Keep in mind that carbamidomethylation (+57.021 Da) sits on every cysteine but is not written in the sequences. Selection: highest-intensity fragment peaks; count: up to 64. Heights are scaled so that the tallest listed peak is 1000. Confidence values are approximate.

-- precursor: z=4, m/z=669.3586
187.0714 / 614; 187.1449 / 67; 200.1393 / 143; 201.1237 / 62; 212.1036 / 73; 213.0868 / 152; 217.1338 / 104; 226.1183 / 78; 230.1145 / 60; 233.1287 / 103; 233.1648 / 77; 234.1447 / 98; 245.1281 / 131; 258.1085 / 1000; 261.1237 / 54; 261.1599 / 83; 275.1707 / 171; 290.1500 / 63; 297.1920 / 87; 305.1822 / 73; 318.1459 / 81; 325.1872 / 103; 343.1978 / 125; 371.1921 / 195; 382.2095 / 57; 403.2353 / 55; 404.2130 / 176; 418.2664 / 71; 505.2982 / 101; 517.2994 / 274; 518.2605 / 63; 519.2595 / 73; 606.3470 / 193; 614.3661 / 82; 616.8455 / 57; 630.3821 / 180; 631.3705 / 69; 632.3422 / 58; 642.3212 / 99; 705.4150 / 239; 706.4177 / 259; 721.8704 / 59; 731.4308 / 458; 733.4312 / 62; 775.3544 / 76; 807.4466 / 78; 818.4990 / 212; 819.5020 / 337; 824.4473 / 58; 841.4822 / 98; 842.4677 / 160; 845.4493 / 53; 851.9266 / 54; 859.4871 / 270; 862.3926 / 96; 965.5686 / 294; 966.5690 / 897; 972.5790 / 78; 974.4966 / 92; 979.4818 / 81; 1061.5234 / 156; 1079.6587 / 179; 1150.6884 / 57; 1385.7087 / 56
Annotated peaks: y3 = 275.17 | y4 = 404.21 | y5 = 517.30 | y6 = 630.38 | y7 = 731.43 | y8 = 859.49 | y9 = 972.58 | y11++ = 616.85 | y16++ = 807.45 | b2 = 200.14 | b3 = 297.19 | b9 = 845.45 | b10 = 974.50 | b11 = 1061.52 | b15 = 1385.71 | b16++ = 721.87 | b18++ = 851.93 | y2-NH3 = 201.12 | y8-H2O = 841.48 | y8-NH3 = 842.47 | int(PAG) = 226.12 | int(EGA) = 258.11 | int(GPY) = 318.15 | int(PAGV) = 325.19 | int(LQT) = 343.20 | int(IEGA) = 371.19 | int(PAGVG) = 382.21
Interpretation: AKPGLSSFGESPAGVGPYLQTLIEGAK (firm)
Chemical formula: C121H192N30O38; Theoretical neutral mass: 2673.4014 Da; Error: +1.5 ppm; Share of listed intensity explained: 45%; Cleavages seen: 14 of 26; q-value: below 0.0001; Species: Nematostella vectensis; Precursor neutral mass: 2673.405 Da

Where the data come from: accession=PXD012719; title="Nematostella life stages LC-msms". The biological source of the sample is Nematostella vectensis. Cleaved with trypsin. Precursors were fragmented using HCD; instrument: Q Exactive.